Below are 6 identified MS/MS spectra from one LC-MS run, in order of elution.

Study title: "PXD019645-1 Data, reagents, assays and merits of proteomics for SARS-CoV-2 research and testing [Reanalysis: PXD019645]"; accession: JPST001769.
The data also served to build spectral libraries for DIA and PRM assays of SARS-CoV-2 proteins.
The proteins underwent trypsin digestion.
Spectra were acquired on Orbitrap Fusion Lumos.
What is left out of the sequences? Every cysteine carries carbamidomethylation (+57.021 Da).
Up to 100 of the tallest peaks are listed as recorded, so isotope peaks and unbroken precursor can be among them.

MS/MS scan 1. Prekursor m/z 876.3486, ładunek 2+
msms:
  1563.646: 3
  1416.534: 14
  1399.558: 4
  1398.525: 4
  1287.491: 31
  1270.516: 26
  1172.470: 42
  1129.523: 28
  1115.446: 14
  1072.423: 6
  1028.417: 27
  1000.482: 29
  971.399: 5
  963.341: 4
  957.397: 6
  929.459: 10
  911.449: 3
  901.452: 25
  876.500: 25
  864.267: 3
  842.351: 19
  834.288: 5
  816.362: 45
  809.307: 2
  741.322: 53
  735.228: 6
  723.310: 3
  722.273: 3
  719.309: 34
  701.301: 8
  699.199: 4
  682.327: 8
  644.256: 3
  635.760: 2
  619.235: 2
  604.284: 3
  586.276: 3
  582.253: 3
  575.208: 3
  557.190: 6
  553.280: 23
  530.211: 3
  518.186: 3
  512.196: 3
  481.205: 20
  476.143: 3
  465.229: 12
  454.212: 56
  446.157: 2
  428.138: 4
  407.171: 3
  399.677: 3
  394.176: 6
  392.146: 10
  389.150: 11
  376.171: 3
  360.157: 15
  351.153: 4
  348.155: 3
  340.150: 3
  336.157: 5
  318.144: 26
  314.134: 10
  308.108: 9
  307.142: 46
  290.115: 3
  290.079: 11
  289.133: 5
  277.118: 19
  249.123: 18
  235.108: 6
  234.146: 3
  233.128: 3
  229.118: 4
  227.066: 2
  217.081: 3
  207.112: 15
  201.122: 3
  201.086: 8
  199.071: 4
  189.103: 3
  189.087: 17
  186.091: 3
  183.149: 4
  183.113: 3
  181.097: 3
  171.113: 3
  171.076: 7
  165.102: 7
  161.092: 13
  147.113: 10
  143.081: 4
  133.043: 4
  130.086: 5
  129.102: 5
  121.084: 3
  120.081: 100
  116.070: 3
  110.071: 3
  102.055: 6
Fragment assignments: 102.055: E immonium, 120.081: F immonium, 121.084: F immonium iso1, 129.102: y1-H2O, 130.086: y1-NH3, 133.043: C(cam) immonium, 147.113: y1, 161.092: a2, 171.076: b2-H2O, 189.087: b2, 201.122: internal EV-CO, 207.112: internal SF-CO, 229.118: internal EV, 235.108: internal SF, 249.123: internal FE-CO, 277.118: internal FE, 289.133: y2-H2O, 290.079: internal EC, 290.115: y2-NH3, 307.142: y2, 308.108: internal FC, 318.144: b3-H2O, 336.157: b3, 389.150: internal CEV, 392.146: internal FED, 407.171: internal VFC, 454.212: y3, 476.143: internal GECE, 553.280: y4, 619.235: b6-H2O, 644.256: y11^2+, 682.327: y5, 842.351: y6, 971.399: y7, 1028.417: y8, 1115.446: y9, 1172.470: y10, 1287.491: y11, 1398.525: y12-H2O, 1416.534: y12
Best hit: TSFEDGSGECEVFCK
Conf.: near certain
Runners-up: nothing close
Share of listed intensity explained: 55%

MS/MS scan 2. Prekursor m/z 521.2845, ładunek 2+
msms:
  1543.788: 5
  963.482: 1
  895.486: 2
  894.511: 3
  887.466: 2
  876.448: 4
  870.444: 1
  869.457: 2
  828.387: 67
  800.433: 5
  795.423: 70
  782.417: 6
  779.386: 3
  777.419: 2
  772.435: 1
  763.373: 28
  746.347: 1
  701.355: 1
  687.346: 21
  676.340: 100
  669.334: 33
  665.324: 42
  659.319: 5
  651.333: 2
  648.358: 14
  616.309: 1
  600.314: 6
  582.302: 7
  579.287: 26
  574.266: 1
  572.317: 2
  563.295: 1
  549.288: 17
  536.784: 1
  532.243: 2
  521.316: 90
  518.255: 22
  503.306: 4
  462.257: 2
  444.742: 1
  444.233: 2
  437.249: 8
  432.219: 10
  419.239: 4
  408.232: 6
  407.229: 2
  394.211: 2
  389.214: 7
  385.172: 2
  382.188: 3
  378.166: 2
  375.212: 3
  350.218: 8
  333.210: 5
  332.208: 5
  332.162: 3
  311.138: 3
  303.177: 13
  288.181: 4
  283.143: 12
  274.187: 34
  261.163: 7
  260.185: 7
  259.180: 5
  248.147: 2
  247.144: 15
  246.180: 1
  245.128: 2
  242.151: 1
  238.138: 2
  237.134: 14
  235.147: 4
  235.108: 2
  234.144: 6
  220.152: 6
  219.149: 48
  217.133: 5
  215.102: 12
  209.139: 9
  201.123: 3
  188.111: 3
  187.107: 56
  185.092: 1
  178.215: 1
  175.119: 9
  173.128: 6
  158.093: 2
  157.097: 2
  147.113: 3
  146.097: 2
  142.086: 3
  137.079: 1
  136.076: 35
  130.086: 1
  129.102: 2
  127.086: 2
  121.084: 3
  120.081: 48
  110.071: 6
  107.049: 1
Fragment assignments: 120.081: F immonium, 121.084: F immonium iso1, 129.102: y1-H2O, 130.086: y1-NH3, 147.113: y1, 219.149: a2, 220.152: a2 iso1, 246.180: y2, 247.144: b2, 248.147: b2 iso1, 333.210: y3, 389.214: y7-H2O^2+, 394.211: b3, 462.257: y4, 549.288: y5, 648.358: y6, 777.419: y7-H2O, 795.423: y7
Best hit: FVFVSESVK
Conf.: near certain
Runners-up: nothing close
Share of listed intensity explained: 23%
Probably co-isolated: DVYFEDVR/2 at m/z 521.75, with 175.119: y1, 215.102: b2, 274.187: y2, 378.166: b3, 518.255: y4, 665.324: y5, 828.387: y6

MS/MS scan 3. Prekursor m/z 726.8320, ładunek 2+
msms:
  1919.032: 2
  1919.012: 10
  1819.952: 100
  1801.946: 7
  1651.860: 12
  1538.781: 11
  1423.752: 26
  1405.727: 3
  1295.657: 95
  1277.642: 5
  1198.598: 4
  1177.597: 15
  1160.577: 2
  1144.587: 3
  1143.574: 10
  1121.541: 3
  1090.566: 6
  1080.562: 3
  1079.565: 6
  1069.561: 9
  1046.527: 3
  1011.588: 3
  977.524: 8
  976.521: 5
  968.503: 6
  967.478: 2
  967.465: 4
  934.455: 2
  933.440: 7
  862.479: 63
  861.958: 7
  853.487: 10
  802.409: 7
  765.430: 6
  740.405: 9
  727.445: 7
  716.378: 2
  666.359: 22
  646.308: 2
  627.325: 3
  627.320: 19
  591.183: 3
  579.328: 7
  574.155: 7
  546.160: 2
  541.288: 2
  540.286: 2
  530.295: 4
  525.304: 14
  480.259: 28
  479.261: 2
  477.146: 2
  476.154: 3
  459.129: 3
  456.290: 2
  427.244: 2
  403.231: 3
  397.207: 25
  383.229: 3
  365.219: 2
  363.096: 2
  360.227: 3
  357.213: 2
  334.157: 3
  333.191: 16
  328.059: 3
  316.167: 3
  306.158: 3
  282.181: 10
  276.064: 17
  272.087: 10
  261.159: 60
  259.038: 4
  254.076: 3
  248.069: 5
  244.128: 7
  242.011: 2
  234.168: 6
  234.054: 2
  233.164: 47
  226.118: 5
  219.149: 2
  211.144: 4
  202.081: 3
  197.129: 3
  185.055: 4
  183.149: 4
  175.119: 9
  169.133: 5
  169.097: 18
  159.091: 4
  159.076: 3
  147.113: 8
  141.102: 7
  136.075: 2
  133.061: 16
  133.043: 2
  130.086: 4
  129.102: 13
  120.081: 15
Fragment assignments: 120.081: F immonium, 129.102: y1-H2O, 130.086: y1-NH3, 133.043: C(cam) immonium, 147.113: y1, 159.091: W immonium, 248.069: a2, 276.064: b2, 316.167: y2-NH3, 333.191: y2, 363.096: b3, 383.229: internal PVSV, 459.129: b4-H2O, 476.154: internal CSNN, 480.259: y3, 530.295: internal PVSVF, 574.155: b5-NH3, 579.328: y4, 591.183: b5, 666.359: y5, 716.378: internal PVSVFW, 765.430: y6, 862.479: y7, 976.521: y8, 1090.566: y9, 1160.577: y10-NH3, 1177.597: y10
Best hit: DCSNNPVSVFWK
Conf.: near certain
Runners-up: nothing close
Share of listed intensity explained: 27%
Probably co-isolated: LFVPALDKPETDLLSHLDR/3 at m/z 727.06, with 175.119: y1, 261.159: b2, 360.227: b3, 403.231: y3, 540.286: y4, 627.320: y5, 740.405: y6, 853.487: y7, 1069.561: y9, 1198.598: y10, 1295.657: y11, 1423.752: y12, 1538.781: y13, 1651.860: y14, 1819.952: y16, 1919.012: y17

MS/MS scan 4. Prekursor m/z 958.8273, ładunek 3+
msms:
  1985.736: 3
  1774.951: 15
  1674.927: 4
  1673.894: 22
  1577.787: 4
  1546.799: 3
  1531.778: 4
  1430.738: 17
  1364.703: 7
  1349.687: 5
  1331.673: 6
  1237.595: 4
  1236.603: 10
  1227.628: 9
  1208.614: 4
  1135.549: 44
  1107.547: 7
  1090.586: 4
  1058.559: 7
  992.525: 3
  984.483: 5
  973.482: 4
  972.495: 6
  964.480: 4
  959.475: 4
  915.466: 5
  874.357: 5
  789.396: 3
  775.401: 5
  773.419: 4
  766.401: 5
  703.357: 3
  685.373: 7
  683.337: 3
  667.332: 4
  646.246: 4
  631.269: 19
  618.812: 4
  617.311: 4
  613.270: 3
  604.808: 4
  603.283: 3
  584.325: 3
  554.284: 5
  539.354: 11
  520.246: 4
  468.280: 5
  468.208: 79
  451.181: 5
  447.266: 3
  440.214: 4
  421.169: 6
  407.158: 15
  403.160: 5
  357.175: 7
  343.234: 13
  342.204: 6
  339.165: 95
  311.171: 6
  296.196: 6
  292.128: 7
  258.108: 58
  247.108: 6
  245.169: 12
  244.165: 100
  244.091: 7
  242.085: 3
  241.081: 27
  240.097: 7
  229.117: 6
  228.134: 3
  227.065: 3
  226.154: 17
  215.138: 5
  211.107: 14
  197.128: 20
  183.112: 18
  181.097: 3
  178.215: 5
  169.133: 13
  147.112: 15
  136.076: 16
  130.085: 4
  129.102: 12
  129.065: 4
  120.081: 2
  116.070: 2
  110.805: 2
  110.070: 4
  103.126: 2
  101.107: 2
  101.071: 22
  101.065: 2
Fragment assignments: 101.071: Q immonium, 101.107: K immonium, 110.070: H immonium, 129.102: y1-H2O, 130.085: y1-NH3, 136.076: Y immonium, 147.112: y1, 169.133: internal PV-CO, 183.112: a2, 197.128: internal PV, 211.107: b2, 215.138: internal LT, 226.154: y2-H2O, 228.134: internal VQ, 229.117: internal DL, 240.097: internal QE-H2O, 244.091: internal QD, 244.165: y2, 245.169: y2 iso1, 258.108: internal QE, 292.128: internal YQ, 296.196: internal PVV, 311.171: a3, 339.165: b3, 342.204: internal DLL, 343.234: y3, 357.175: internal VQE, 403.160: internal QEY-H2O, 407.158: internal YQD, 421.169: internal QEY, 440.214: a4, 451.181: b4-NH3, 468.208: b4, 539.354: y5, 584.325: internal PVLHH, 631.269: b5, 685.373: internal PVLHHT, 874.357: b7, 972.495: y9-NH3, 1227.628: y11, 1364.703: y12, 1673.894: y15, 1774.951: y16
Best hit: (-17.03)-QVQEYQDLLTPVLHHTTEGYPVVPK
Conf.: near certain
Runners-up: nothing close
Share of listed intensity explained: 72%

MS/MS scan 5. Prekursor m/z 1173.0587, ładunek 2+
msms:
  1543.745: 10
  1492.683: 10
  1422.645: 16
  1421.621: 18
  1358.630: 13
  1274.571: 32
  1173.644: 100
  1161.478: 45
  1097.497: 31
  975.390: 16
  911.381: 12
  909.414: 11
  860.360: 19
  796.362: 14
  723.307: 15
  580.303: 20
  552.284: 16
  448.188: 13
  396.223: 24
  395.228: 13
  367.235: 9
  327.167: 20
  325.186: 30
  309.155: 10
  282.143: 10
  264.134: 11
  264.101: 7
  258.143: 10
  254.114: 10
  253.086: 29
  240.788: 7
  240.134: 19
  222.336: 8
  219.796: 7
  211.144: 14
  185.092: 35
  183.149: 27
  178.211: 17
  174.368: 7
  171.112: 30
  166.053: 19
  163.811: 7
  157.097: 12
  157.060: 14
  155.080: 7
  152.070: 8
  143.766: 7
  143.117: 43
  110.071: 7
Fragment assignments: 110.071: H immonium, 143.117: a2, 157.097: internal SP-CO, 166.053: y1, 171.112: b2, 183.149: internal PI-CO, 185.092: internal SP, 211.144: internal PI, 240.134: b3-H2O, 253.086: y2, 258.143: b3, 264.134: internal PSP-H2O, 282.143: internal PSP, 325.186: internal PIN, 327.167: b4-H2O, 395.228: internal PSPI, 396.223: internal PINA, 723.307: y8, 796.362: y9-CH4SO, 860.360: y9, 911.381: y10-CH4SO, 975.390: y10, 1161.478: y12, 1274.571: y13, 1421.621: y14, 1492.683: y15
Best hit: GISSPSPINAFLSVDHLGGGGESM(+15.99)
Conf.: very likely
Runners-up: nothing close
Share of listed intensity explained: 60%

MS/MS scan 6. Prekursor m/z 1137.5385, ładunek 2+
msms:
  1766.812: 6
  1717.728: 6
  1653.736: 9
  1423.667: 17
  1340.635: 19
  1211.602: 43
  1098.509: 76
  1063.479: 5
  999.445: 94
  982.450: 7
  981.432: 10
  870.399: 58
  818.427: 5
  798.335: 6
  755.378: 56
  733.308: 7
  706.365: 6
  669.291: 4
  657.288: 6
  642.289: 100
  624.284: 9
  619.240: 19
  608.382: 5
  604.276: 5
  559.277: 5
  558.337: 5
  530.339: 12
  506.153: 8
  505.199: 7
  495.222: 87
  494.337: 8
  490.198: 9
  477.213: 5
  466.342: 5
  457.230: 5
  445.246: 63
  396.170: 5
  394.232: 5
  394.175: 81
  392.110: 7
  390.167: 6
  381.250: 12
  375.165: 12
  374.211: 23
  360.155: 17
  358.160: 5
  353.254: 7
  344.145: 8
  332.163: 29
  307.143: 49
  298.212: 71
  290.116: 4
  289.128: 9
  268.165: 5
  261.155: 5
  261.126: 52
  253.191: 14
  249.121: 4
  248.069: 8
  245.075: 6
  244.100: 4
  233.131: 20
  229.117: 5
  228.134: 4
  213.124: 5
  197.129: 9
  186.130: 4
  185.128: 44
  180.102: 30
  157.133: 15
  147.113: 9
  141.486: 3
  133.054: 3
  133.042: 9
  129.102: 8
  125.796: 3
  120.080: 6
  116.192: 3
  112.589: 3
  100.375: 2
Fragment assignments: 120.080: F immonium, 129.102: y1-H2O, 133.042: C(cam) immonium, 147.113: y1, 157.133: a2, 185.128: b2, 186.130: b2 iso1, 228.134: internal LN, 229.117: internal VE, 233.131: internal LM(+15.99)-CO, 245.075: internal ED, 248.069: internal SC, 249.121: internal FT, 261.126: internal LM(+15.99), 290.116: y2-NH3, 298.212: b3, 307.143: y2, 332.163: internal ALM(+15.99), 344.145: internal VED, 358.160: internal EDI, 374.211: internal LM(+15.99)L, 381.250: b4-CH4SO, 390.167: internal M(+15.99)EL, 392.110: internal DM(+15.99)E, 394.175: y3, 445.246: b4, 457.230: internal LVED, 477.213: y4-H2O, 490.198: internal M(+15.99)LND, 495.222: y4, 505.199: internal DM(+15.99)EL, 506.153: internal NDM(+15.99)E, 530.339: a5, 558.337: b5, 624.284: y5-H2O, 642.289: y5, 755.378: y6, 870.399: y7, 981.432: y8-H2O, 999.445: y8, 1063.479: b9, 1098.509: y9, 1211.602: y10, 1340.635: y11, 1423.667: y12-CH4SO
Best hit: LALM(+15.99)LNDM(+15.99)ELVEDIFTSCK
Conf.: near certain
Runners-up: nothing close
Share of listed intensity explained: 82%